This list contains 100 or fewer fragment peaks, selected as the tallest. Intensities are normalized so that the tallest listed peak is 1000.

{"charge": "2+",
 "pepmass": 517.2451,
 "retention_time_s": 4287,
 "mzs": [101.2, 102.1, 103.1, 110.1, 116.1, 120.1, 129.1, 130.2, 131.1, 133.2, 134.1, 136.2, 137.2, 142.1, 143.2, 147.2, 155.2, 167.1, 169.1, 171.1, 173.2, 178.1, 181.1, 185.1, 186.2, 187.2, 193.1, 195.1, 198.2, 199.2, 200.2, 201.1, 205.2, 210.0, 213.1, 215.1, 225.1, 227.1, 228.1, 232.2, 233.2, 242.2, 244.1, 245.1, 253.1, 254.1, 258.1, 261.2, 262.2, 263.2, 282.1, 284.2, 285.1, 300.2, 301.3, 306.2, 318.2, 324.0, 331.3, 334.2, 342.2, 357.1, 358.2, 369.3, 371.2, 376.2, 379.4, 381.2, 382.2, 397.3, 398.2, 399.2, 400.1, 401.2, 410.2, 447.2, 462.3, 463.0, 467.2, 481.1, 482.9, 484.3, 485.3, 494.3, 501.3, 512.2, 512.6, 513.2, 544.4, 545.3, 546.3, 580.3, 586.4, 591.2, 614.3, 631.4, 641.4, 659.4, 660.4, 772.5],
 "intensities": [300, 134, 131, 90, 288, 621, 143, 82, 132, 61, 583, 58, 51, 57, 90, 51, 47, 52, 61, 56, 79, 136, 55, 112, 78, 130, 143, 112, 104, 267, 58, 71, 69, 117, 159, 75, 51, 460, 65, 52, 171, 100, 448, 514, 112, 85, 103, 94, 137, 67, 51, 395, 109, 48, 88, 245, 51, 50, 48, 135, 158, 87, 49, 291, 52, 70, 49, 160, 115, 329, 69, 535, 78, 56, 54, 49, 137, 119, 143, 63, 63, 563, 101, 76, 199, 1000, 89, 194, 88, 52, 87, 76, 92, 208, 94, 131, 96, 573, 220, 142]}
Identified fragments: 134.1 [y(1)] | 262.2 [y(2)] | 213.1 [b(2)] | 342.2 [b(3)] | 399.2 [b(4)] | 512.2 [b(5)] | 659.4 [b(6)] | 772.5 [b(7)] | 116.1 [y(1)-18] | 244.1 [y(2)-18] | 245.1 [y(2)-17] | 195.1 [b(2)-18] | 381.2 [b(4)-18] | 494.3 [b(5)-18] | 641.4 [b(6)-18] | 185.1 [a(2)] | 371.2 [a(4)] | 120.1 [imm F] | 400.1 [b(4) iso1] | 660.4 [b(6) iso1]
Candidates:
* DPEGLFLQD (very high, 99%)
Modified residues: none
Chemical formula: C46H68N10O17
Calculated mass: 1032.4764 Da
Mass error: -0.7 ppm
Intensity explained: 40%
Backbone bonds with an ion: 7 of 8
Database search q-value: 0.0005
Cleavage: one end was not made by the enzyme
Order taken from the database: D1-P2

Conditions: The protease here was trypsin. Fragmentation by HCD. Expect fragment mass errors of up to 0.5 m/z.